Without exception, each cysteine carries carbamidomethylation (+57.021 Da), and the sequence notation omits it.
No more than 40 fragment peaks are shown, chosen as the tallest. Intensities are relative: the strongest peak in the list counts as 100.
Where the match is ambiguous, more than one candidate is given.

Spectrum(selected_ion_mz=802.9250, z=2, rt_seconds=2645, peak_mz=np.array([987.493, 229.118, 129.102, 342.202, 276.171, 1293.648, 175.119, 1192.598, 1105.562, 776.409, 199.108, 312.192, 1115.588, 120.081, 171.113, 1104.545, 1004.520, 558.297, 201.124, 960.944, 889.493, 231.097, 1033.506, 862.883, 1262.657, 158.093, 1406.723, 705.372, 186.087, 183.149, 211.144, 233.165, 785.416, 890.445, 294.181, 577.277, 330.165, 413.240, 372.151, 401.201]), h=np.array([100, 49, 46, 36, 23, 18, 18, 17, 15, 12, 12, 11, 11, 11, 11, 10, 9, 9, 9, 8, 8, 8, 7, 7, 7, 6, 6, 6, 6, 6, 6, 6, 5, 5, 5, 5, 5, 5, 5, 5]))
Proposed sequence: TPLTSTDIASMALQR (strong, 90%)
Mods: none | Formula: C67H117N19O24S | Precursor mass error: +7.2 ppm | Intensity explained: 61% | Bonds covered: 10 of 14 | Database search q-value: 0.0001 | Protein's organism: Myxococcus xanthus
Labelled peaks: y1 (175.12), y6 (705.37), y7 (776.41), y8 (889.49), y9 (1004.52), y10 (1105.56), y11 (1192.60), y12 (1293.65), y13 (1406.72), b2 (199.11), b3 (312.19), b4 (413.24), b10 (987.49), y1-NH3 (158.09), b3-H2O (294.18), a2 (171.11), internal PL-CO (183.15), internal DI-CO (201.12), internal PL (211.14), internal DI (229.12), internal TDI (330.17), internal TDIA (401.20)

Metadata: This one is from Myxococcus xanthus DK 1622. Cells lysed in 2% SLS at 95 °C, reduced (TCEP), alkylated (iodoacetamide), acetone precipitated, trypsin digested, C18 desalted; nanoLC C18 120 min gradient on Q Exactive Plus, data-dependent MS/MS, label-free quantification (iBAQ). The sample: strain: DK1622 derivative. The digest was prepared with trypsin.